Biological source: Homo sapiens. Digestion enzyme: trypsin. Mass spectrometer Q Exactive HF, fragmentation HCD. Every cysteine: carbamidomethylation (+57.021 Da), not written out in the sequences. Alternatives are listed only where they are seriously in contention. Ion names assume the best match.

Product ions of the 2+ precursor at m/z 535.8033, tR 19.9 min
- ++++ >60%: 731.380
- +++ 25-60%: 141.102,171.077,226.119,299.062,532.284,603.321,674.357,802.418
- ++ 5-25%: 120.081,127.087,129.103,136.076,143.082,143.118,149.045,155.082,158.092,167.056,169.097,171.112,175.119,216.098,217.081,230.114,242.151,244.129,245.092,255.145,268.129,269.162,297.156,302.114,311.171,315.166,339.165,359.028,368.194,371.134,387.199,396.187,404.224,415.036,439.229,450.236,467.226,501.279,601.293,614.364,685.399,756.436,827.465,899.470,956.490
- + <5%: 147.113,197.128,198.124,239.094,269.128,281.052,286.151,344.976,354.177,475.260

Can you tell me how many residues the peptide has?
Length: 12 residues.

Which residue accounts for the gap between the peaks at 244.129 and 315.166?
The residue matching the gap of 71.037 is alanine (A), residue mass 71.037.

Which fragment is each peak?
y1 (175.119), y5 (501.279), y6 (614.364), y7 (685.399), y8 (756.436), b2 (143.082), b3 (244.129), b4 (315.166), y1-17 (158.092), y2-17 (255.145), b3-18 (226.119), b4-18 (297.156), b5-18 (368.194), b6-18 (439.229), internal GAT (230.114), internal AIG (242.151)

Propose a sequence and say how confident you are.
AATAAAIGATPR
Posterior probability: 0.99

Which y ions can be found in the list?
y1, y5, y6, y7 and y8.

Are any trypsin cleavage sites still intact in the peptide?
None present.

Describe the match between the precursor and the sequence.
The m/z calculates to 535.8013, so the error is +3.8 ppm.

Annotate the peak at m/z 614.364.
The ion y6 gives the peak at m/z 614.364; it corresponds to the last 6 residues (IGATPR), charge 1+.